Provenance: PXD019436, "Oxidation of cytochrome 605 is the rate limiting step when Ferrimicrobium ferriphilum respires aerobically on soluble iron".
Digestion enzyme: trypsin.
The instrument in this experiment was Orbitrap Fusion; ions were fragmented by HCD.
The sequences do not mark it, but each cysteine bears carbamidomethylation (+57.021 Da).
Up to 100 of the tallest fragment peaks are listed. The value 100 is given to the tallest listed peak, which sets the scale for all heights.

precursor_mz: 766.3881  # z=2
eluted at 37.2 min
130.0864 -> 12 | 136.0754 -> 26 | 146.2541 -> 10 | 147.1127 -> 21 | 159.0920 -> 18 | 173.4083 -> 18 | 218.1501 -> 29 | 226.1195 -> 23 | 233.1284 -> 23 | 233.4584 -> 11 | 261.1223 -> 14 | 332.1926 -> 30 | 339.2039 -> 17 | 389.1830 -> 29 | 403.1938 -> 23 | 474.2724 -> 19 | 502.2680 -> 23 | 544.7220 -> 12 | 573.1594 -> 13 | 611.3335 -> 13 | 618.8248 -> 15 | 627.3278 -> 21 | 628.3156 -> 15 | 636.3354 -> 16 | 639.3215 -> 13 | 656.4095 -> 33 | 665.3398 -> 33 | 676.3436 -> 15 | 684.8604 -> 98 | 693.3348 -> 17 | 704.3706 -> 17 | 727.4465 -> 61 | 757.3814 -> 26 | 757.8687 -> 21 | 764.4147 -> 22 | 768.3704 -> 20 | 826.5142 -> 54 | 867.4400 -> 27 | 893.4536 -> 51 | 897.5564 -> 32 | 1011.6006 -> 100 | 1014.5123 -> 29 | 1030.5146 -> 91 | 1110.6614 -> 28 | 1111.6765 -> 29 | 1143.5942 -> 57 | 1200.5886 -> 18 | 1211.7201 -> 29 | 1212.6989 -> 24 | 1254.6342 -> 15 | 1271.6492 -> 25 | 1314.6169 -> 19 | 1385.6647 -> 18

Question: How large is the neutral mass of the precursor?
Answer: It comes to 1530.762 Da, via (m/z − 1.00728) × 2.

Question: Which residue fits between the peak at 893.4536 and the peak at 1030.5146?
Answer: For a gap of 137.0610, the match is histidine (H), with residue mass 137.0589.

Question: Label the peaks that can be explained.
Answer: {"147.1127": "y1", "218.1501": "y2", "332.1926": "y3", "665.3398": "y5", "764.4147": "y6", "893.4536": "y7", "1030.5146": "y8", "1143.5942": "y9", "1271.6492": "y10", "636.3354": "y10++", "684.8604": "y11++", "261.1223": "b2", "389.1830": "b3", "502.2680": "b4", "639.3215": "b5", "768.3704": "b6", "867.4400": "b7", "1014.5123": "b8", "1200.5886": "b9", "1314.6169": "b10", "1385.6647": "b11", "693.3348": "b11++", "130.0864": "y1-NH3", "1254.6342": "y10-NH3", "627.3278": "y10-H2O++", "676.3436": "y11-NH3++", "233.1284": "a2", "474.2724": "a4", "611.3335": "a5", "757.3814": "parent-H2O++", "757.8687": "parent-NH3++", "226.1195": "PQ internal", "339.2039": "PQL internal", "704.3706": "PQLHEV internal", "136.0754": "immonium Y", "159.0920": "immonium W"}

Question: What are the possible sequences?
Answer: YPQLHEVFWNAK, 0.99

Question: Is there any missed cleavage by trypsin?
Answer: No.

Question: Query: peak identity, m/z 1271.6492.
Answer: m/z 1271.6492 is identified as y10, representing the last 10 residues (QLHEVFWNAK), charge 1+.

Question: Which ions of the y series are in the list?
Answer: y1, y2, y3, y5, y6, y7, y8, y9, y10 and y11.